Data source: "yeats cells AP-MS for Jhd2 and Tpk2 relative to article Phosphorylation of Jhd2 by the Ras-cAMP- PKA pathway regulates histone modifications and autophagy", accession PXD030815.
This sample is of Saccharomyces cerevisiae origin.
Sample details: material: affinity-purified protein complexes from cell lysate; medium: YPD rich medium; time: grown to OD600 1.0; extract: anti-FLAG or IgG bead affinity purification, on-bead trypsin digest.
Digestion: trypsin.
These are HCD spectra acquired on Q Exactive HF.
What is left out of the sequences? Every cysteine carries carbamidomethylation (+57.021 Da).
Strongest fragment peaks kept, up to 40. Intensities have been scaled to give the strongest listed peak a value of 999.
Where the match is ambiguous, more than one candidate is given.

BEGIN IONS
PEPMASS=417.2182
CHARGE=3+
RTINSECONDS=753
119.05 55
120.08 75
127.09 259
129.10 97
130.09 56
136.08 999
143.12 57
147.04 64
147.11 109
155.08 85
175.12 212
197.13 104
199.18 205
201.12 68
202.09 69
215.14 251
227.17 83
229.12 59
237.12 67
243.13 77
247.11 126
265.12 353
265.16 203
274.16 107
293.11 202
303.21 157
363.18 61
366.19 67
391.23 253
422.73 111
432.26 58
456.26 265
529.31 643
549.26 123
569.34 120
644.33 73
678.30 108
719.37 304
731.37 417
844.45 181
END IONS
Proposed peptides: {"YEILSDPEKR": "99%"}
Modifications: none | Chemical formula: C55H88N14O19 | Monoisotopic mass: 1248.6350 Da | Precursor error: -1.8 ppm | Intensity explained: 62% | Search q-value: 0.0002 | Measured neutral mass: 1248.633 Da | Termini: one end was not made by the enzyme | Residues whose order the peaks leave open: Y1-E2
Labelled peaks:
mz,ion
136.08,Imm-Y
175.12,y1
199.18,int IL-28
201.12,int LS
215.14,int EI-28
227.17,int IL
243.13,int EI
265.12,a2
265.16,y4^2
293.11,b2
303.21,y2
366.19,y6^2
422.73,y7^2
432.26,y3
529.31,y4
644.33,y5
731.37,y6
844.45,y7